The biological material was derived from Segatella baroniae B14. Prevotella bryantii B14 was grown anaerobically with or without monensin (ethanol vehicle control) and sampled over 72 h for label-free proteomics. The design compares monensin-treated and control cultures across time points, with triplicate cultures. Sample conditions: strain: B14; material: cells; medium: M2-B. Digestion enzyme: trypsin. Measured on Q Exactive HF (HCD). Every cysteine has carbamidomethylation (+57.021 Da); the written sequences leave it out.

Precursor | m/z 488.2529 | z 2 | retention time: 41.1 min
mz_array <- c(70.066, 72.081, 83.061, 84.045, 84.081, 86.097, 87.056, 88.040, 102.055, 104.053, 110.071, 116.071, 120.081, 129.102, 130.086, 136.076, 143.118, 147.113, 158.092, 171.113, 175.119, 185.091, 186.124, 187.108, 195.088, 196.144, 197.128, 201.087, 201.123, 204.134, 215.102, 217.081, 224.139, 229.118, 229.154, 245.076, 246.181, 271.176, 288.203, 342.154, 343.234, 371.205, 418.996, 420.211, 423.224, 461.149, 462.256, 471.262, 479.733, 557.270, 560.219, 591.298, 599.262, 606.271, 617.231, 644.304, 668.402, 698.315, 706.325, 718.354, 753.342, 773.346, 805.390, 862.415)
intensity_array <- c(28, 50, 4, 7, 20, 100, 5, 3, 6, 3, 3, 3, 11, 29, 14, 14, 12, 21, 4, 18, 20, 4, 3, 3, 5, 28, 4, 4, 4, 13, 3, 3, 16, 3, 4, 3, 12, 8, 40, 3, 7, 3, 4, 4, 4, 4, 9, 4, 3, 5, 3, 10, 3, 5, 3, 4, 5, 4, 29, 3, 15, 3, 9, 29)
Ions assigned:
| m/z | ion |
|---|---|
| 147.113 | y1 +K |
| 246.181 | y2 +V |
| 462.256 | y4 +SE |
| 591.298 | y5 +E |
| 706.325 | y6 +D |
| 805.390 | y7 +V |
| 862.415 | y8 +G |
| 171.113 | b2 +LG |
| 129.102 | y1-H2O |
| 130.086 | y1-NH3 |
| 229.154 | y2-NH3 |
| 143.118 | a2 |
| 187.108 | VD-CO internal |
| 201.123 | EV-CO internal |
| 215.102 | VD internal |
| 217.081 | ES internal |
| 229.118 | EV internal |
| 245.076 | DE internal |
| 461.149 | DESE internal |
| 72.081 | immonium V |
| 84.045 | immonium E-H2O |
| 84.081 | immonium K-NH3 |
| 86.097 | immonium L/I |
| 88.040 | immonium D |
| 102.055 | immonium E |
Rank 1: LGVDESEVK
Posterior probability: 0.99
Chemical formula: C41H70N10O17
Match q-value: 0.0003